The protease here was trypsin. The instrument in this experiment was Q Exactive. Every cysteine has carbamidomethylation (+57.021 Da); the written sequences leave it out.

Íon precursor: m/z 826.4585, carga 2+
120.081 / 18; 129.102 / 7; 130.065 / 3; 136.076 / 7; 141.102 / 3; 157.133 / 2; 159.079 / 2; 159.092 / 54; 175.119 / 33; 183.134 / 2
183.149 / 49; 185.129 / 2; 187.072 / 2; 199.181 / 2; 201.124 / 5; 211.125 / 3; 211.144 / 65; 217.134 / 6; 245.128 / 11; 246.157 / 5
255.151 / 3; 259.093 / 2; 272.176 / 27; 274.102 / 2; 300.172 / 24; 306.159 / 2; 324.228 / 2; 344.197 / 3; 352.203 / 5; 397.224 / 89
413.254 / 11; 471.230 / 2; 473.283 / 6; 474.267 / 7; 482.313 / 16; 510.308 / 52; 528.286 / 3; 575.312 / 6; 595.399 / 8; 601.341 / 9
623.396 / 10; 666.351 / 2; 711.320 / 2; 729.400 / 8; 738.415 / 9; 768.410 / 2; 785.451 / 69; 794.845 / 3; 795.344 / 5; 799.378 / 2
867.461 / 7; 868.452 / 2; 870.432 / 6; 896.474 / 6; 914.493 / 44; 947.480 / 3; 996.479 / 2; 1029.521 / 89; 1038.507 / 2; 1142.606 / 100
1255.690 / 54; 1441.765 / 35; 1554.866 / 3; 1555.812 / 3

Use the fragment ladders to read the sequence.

Precursor m/z = 826.4585, charge = 2+, neutral mass = 1650.902 Da.

y series (read from the C-terminus; start 19.018, water plus a proton):
y1 175.119: +156.101 = R
y(n) 474.267: +299.148 = possibly L/I + W (order not shown)
y(n) 575.312: +101.045 = T
y(n) 785.451: +210.139 = possibly L/I + P (order not shown)
y(n) 914.493: +129.042 = E
y(n) 1029.521: +115.028 = D
y(n) 1142.606: +113.085 = L/I
y(n) 1255.690: +113.084 = L/I
y(n) 1441.765: +186.075 = W
y(n) 1554.866: +113.101 = L/I
Gap between the last y ion and the whole peptide (MH+): 97.04 = P

b series (read from the N-terminus; start 1.007, a proton):
b2 211.144: +210.137 = possibly L/I + P (order not shown)
b3 397.224: +186.080 = W
b4 510.308: +113.084 = L/I
b5 623.396: +113.088 = L/I
b6 738.415: +115.019 = D
b7 867.461: +129.046 = E

So far the sequence reads PLWLLDE{210.139}T{299.148}R, with masses in place of the unread parts. L = Leu or Ile.

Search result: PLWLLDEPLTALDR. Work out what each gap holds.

- PL: calculated 210.137, observed 210.139
- ALD: calculated 299.148, observed 299.148
Its calculated mass is 1650.898 Da, and the precursor gives 1650.902.

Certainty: confident, 99%
Annotation:
int. AL-CO: 157.133
imm(W): 159.092
y1: 175.119
a2: 183.149
int. AL: 185.129
b2: 211.144
int. LW-CO: 272.176
int. LW: 300.172
b3: 397.224
int. LWL: 413.254
y4: 474.267
a4: 482.313
b4: 510.308
int. WLLD: 528.286
y5: 575.312
a5: 595.399
b5: 623.396
b6: 738.415
y7: 785.451
b7: 867.461
y8: 914.493
y9: 1029.521
y10: 1142.606
y11: 1255.690
y12: 1441.765
y13: 1554.866